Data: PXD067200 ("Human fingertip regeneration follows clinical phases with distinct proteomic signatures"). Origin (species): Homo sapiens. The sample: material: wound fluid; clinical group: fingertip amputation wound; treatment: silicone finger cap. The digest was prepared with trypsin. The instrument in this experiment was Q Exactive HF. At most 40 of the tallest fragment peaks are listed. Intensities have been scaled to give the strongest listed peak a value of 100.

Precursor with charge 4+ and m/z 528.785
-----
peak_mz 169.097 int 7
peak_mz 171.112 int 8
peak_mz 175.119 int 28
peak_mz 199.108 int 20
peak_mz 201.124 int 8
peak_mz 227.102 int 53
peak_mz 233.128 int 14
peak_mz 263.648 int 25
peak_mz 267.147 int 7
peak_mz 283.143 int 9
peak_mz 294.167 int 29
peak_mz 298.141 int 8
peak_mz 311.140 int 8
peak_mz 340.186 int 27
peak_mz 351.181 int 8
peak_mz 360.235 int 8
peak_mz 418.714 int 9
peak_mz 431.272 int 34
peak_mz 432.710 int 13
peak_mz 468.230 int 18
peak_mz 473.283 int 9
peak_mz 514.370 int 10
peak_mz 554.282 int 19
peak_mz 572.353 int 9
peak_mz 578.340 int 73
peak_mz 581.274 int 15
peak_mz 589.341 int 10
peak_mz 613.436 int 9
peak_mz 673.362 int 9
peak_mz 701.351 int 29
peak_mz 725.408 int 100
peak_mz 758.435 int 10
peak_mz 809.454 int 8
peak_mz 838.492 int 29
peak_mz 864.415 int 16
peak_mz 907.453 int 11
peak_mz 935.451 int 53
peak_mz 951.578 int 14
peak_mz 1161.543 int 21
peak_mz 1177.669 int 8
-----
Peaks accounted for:
y5+	725.41
y4+	578.34
b7+	935.45
internal PE	227.10
y3+	431.27
b2+	294.17
b5+	701.35
y6+	838.49
y1+	175.12
internal PEL	340.19
b9+	1161.54
internal PE-CO	199.11
b4+	554.28
b7++	468.23
b6+	864.42
b9++	581.27
y7+	951.58
b6++	432.71
a7+	907.45
y9++	589.34
internal YF-CO	283.14
b5++	351.18
internal APE	298.14
y9+	1177.67
y2+	360.24
internal YF	311.14
internal AP	169.10
Putative peptide: RHPYFYAPELLFFAK(cam)R (probable)
Modified residues: carbamidomethylation on K15; Calculated mass: 2111.1105 Da; Share of listed intensity explained: 83%; Cleavages seen: 12 of 15; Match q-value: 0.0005; Precursor neutral mass: 2111.111 Da; Order not shown by the fragments: R1-H2, P3-Y4, P8-E9